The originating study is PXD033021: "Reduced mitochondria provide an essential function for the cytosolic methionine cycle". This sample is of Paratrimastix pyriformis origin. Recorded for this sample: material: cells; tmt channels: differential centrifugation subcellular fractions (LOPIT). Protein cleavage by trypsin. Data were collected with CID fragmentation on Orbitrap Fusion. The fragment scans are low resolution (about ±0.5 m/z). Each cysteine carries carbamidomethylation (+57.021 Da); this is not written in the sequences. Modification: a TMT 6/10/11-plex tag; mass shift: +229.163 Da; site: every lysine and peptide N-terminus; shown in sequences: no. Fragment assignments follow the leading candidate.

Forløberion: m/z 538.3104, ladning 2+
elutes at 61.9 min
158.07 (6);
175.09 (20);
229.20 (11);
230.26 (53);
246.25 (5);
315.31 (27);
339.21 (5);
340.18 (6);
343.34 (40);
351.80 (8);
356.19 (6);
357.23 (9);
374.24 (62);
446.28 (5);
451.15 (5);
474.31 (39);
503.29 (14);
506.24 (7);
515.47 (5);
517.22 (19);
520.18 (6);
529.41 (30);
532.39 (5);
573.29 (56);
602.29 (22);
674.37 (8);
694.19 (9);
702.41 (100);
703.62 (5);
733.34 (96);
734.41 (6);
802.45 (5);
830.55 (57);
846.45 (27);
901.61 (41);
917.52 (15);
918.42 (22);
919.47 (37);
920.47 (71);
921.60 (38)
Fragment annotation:
y1-NH3 158.07
y1 175.09
y2-NH3 229.20
y2 246.25
a1 315.31
b1 343.34
y3-H2O 356.19
y3-NH3 357.23
y3 374.24
a2 446.28
b2 474.31
y4 503.29
parent-H2O²⁺ 529.41
b3 573.29
y5 602.29
a4 674.37
b4 702.41
y6 733.34
y6 iso1 734.41
a5 802.45
b5 830.55
b6 901.61
Possible identities:
#1 IMVEQAR	almost certain
Mods: only the fixed ones; Molecular formula: C43[13C]4H83N12[15N]O13S; Monoisotopic mass: 1074.6059 Da; Precursor mass error: +0.4 ppm; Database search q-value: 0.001; Protein: Serine/arginine-rich splicing factor 4 (PAPYR_10565, A0ABQ8U5N9); Location: 69-75